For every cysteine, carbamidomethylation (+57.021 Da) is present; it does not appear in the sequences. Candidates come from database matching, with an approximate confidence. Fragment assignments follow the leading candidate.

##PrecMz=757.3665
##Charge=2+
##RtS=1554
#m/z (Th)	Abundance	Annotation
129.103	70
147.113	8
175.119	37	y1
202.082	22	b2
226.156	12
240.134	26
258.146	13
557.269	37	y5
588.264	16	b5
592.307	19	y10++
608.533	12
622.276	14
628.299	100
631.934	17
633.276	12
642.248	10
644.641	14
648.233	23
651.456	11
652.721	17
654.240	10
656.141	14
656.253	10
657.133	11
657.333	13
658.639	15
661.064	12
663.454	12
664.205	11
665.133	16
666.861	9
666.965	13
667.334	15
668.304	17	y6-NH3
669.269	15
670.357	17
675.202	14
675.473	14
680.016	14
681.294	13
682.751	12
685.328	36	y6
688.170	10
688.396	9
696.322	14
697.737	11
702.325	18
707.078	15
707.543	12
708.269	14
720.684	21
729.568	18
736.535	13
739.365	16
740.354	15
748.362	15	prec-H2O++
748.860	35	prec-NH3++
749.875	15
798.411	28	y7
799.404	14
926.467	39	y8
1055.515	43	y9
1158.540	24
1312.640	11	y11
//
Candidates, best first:
1. SNEKEQLQGLN(-17.03)DR - 70%
Observed mass: 1512.718 Da

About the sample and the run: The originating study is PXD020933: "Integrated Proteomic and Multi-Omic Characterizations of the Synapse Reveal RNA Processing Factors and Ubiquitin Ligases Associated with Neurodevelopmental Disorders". The study covers Homo sapiens and Mus musculus. The sample: strain: hiPSC-derived induced neurons; material: induced neurons; time: 3 weeks; extract: postsynaptic density fraction. Protease: trypsin. The spectra come from Q Exactive, and fragmentation was by HCD.